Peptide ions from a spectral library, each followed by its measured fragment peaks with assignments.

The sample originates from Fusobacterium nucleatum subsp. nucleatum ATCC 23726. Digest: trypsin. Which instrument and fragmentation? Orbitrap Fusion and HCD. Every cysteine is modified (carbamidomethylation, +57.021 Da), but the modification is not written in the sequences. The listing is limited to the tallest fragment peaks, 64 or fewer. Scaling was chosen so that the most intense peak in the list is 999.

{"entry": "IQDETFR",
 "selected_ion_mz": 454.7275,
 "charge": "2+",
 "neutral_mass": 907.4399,
 "mz_values": [101.071, 102.055, 110.072, 115.086, 116.071, 120.081, 129.102, 130.065, 130.085, 131.102, 131.118, 132.081, 136.076, 143.082, 147.112, 148.782, 158.092, 159.092, 170.060, 172.073, 173.450, 175.119, 181.062, 199.070, 201.126, 208.097, 221.131, 225.122, 226.080, 227.071, 242.149, 244.097, 244.166, 245.079, 299.165, 305.158, 322.186, 324.186, 338.920, 349.185, 356.113, 389.183, 406.208, 423.236, 439.149, 496.255, 516.261, 534.270, 552.279, 598.323, 615.356, 624.326, 650.287, 667.308, 744.404, 777.358, 778.342, 795.365],
 "intensity_values": [53, 78, 77, 33, 63, 151, 262, 57, 62, 31, 323, 94, 258, 40, 98, 34, 83, 279, 312, 53, 380, 383, 40, 56, 64, 90, 46, 74, 48, 62, 117, 49, 87, 75, 62, 95, 187, 44, 44, 61, 60, 261, 74, 294, 62, 118, 47, 159, 413, 70, 62, 59, 70, 999, 107, 96, 428, 617],
 "assignment": ["imm. Q", "imm. E", "", "", "", "imm. F", "", "", "", "", "", "", "", "", "", "", "y1-NH3", "", "", "", "", "y1", "", "", "", "", "", "b2-NH3", "", "", "b2", "", "", "internal DE", "", "y2-NH3", "y2", "", "", "", "", "y6-H2O²⁺", "y3-NH3", "y3", "", "", "", "y4-H2O", "y4", "", "", "", "y5-NH3", "y5", "", "y6-H2O", "y6-NH3", "y6"]}
Estimated probability: 0.99

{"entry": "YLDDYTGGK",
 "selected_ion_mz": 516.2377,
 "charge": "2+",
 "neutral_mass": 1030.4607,
 "mz_values": [102.055, 114.091, 119.050, 120.081, 129.102, 130.086, 136.076, 136.096, 147.113, 159.113, 171.113, 173.423, 173.461, 175.119, 181.062, 183.113, 186.123, 187.108, 201.123, 204.135, 211.108, 223.108, 229.119, 242.151, 249.160, 251.103, 259.141, 261.156, 275.209, 276.169, 277.157, 282.145, 298.143, 300.157, 316.151, 325.186, 341.112, 342.175, 343.198, 353.184, 360.188, 362.205, 377.216, 387.208, 394.125, 415.219, 422.275, 476.284, 477.156, 495.177, 507.247, 525.268, 547.321, 569.337, 618.358, 640.296, 670.301, 717.426, 737.315, 755.322, 802.444, 828.459, 846.467, 868.404],
 "intensity_values": [39, 20, 19, 43, 87, 20, 999, 21, 49, 727, 18, 22, 32, 64, 13, 44, 19, 405, 110, 72, 19, 41, 73, 21, 469, 19, 22, 204, 16, 42, 45, 51, 20, 16, 247, 17, 17, 15, 13, 36, 54, 172, 126, 20, 30, 21, 16, 160, 13, 21, 25, 126, 275, 19, 611, 85, 13, 353, 27, 401, 13, 50, 570, 140],
 "assignment": ["", "", "", "", "y1-H2O", "y1-NH3", "imm. Y", "", "y1", "", "", "", "", "", "", "", "y2-H2O", "y2-NH3", "internal LD-CO", "y2", "", "", "internal LD", "", "a2", "", "b2-H2O", "y3", "", "", "b2", "", "", "", "", "", "", "", "", "", "", "y4", "", "", "internal DDY", "", "", "", "", "internal DDYT", "", "y5", "", "", "", "y6", "", "", "y7-H2O", "y7", "", "", "", "y8"]}
Estimated probability: 0.99

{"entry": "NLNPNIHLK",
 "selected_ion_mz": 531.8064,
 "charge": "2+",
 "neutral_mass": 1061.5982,
 "mz_values": [110.072, 120.081, 129.102, 141.102, 147.113, 155.118, 159.092, 173.128, 173.417, 173.454, 175.119, 183.113, 200.140, 204.113, 211.110, 212.105, 217.119, 221.130, 223.158, 228.136, 245.096, 251.152, 260.198, 298.122, 308.130, 310.623, 315.150, 322.155, 325.190, 342.182, 350.156, 361.225, 397.261, 434.253, 439.234, 462.250, 479.784, 510.347, 515.274, 547.346, 561.190, 575.338, 576.315, 579.212, 598.342, 621.223, 624.392, 634.318, 661.371, 689.376, 704.429, 721.446, 721.690, 723.441, 749.348, 798.458, 818.465, 819.478, 835.491, 869.493, 940.522, 958.567, 959.551, 1053.605],
 "intensity_values": [77, 56, 188, 59, 64, 99, 270, 76, 57, 235, 97, 288, 999, 92, 140, 136, 322, 142, 61, 453, 52, 152, 57, 132, 58, 57, 88, 95, 64, 87, 83, 146, 236, 71, 57, 181, 48, 62, 70, 53, 57, 175, 159, 61, 53, 62, 72, 71, 68, 103, 66, 726, 50, 62, 47, 48, 70, 54, 318, 54, 99, 87, 100, 61],
 "assignment": ["imm. H", "", "y1-H2O", "", "y1", "", "", "", "", "", "", "", "a2", "", "b2-NH3", "internal NP", "", "", "internal IH-CO", "b2", "", "internal IH", "y2", "", "", "", "", "", "internal LNP", "b3", "", "y6²⁺", "y3", "", "b4", "internal PNIH", "", "y4", "", "", "", "internal PNIHL", "", "", "", "", "y5", "", "", "", "y6-NH3", "y6", "", "", "", "", "y7-NH3", "", "y7", "", "", "", "", ""]}
Estimated probability: 0.99

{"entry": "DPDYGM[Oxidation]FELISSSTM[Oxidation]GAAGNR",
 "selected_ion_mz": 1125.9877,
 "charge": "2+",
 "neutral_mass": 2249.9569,
 "mz_values": [173.458, 175.118, 185.091, 186.089, 213.088, 293.075, 310.104, 328.115, 346.187, 368.130, 376.150, 389.148, 417.222, 445.177, 463.182, 483.157, 491.173, 545.278, 548.197, 580.217, 602.289, 631.232, 686.326, 695.238, 727.277, 729.366, 738.387, 816.398, 817.376, 842.314, 856.322, 880.421, 881.436, 903.434, 904.415, 907.362, 916.426, 967.438, 971.357, 972.391, 990.464, 992.455, 1054.458, 1084.434, 1087.528, 1103.548, 1104.530, 1167.554, 1168.541, 1172.559, 1216.632, 1280.633, 1281.653, 1345.669, 1346.656, 1347.719, 1409.641, 1492.750, 1493.701, 1556.738, 1557.692, 1632.843, 1633.782, 1696.814],
 "intensity_values": [523, 145, 79, 119, 264, 73, 142, 619, 106, 85, 79, 68, 181, 63, 161, 90, 116, 225, 154, 126, 88, 114, 100, 225, 71, 93, 76, 156, 68, 119, 86, 107, 71, 229, 122, 154, 65, 213, 172, 101, 999, 93, 741, 153, 86, 500, 177, 350, 134, 85, 343, 232, 134, 251, 166, 114, 149, 227, 145, 112, 83, 102, 125, 155],
 "assignment": ["", "y1", "a2", "", "b2", "", "b3-H2O", "b3", "y3", "internal YGM[Oxidation]", "internal PDY", "", "y4", "", "a4", "internal DYGM[Oxidation]", "b4", "y6", "b5", "", "", "", "", "b6", "internal PDYGM[Oxidation]F", "y8-CH4SO", "", "y9-CH4SO", "", "b7", "", "", "", "y10-CH4SO", "", "", "", "y10", "b8", "", "y11-CH4SO", "", "y11", "b9", "", "y12-CH4SO", "", "y12", "", "", "y13-CH4SO", "y13", "", "y14-CH4SO", "", "", "", "y15-CH4SO", "", "y15", "", "", "", "y17-CH4SO"]}
Estimated probability: 0.98

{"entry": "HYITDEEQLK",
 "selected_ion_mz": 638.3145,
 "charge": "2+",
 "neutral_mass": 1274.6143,
 "mz_values": [129.102, 130.086, 136.075, 138.066, 147.113, 155.081, 173.092, 173.432, 175.119, 201.087, 204.134, 228.114, 229.122, 239.067, 246.156, 249.161, 256.098, 260.198, 273.135, 301.130, 302.128, 305.126, 332.090, 371.229, 374.216, 376.163, 388.253, 396.204, 397.202, 414.215, 417.221, 475.176, 517.297, 544.323, 603.236, 619.280, 627.357, 628.331, 629.316, 630.304, 646.335, 647.326, 691.361, 716.318, 755.420, 759.339, 760.328, 761.359, 799.429, 802.387, 812.369, 819.411, 845.417, 862.416, 866.456, 883.482, 888.382, 898.496, 909.420, 910.412, 975.502, 1016.437, 1017.427, 1138.563],
 "intensity_values": [351, 156, 137, 91, 312, 93, 422, 208, 193, 516, 130, 96, 91, 109, 162, 89, 157, 165, 999, 999, 185, 146, 103, 103, 250, 147, 83, 311, 90, 143, 97, 113, 160, 607, 91, 132, 340, 179, 137, 225, 140, 116, 181, 128, 165, 222, 124, 103, 156, 119, 86, 112, 271, 291, 86, 87, 184, 136, 155, 85, 534, 163, 115, 315],
 "assignment": ["y1-H2O", "y1-NH3", "imm. Y", "", "y1", "", "", "", "", "", "", "", "", "", "", "", "", "y2", "a2", "b2", "", "", "", "y3-NH3", "", "", "y3", "b3-H2O", "", "b3", "", "", "y4", "", "", "", "", "y5-H2O", "precursor-H2O²⁺", "", "y5", "", "", "", "", "b6", "", "y6", "", "", "", "", "", "y7", "", "", "b7", "", "", "", "y8", "b8", "", "y9"]}
Estimated probability: 0.99

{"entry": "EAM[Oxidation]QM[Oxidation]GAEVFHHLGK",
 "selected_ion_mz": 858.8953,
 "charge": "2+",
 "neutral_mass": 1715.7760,
 "mz_values": [147.115, 165.068, 173.094, 173.438, 175.120, 204.135, 212.106, 221.515, 251.153, 276.104, 283.148, 317.218, 330.114, 347.139, 348.129, 435.796, 454.279, 455.272, 458.169, 541.218, 591.340, 738.409, 778.383, 785.908, 827.421, 837.457, 891.450, 966.506, 982.482, 1094.583, 1177.613, 1178.660, 1302.498],
 "intensity_values": [68, 77, 101, 999, 84, 180, 78, 71, 174, 177, 107, 211, 243, 161, 173, 79, 340, 105, 127, 142, 235, 168, 100, 115, 111, 130, 119, 176, 102, 349, 135, 117, 107],
 "assignment": ["y1", "", "a2", "", "", "y2", "", "", "internal HL", "internal M[Oxidation]Q", "", "y3", "b3-H2O", "internal AM[Oxidation]Q", "b3", "", "y4", "", "b4-H2O", "", "y5", "y6", "", "", "", "y7", "", "y8", "", "y10", "y11-CH4SO", "", ""]}
Estimated probability: 0.99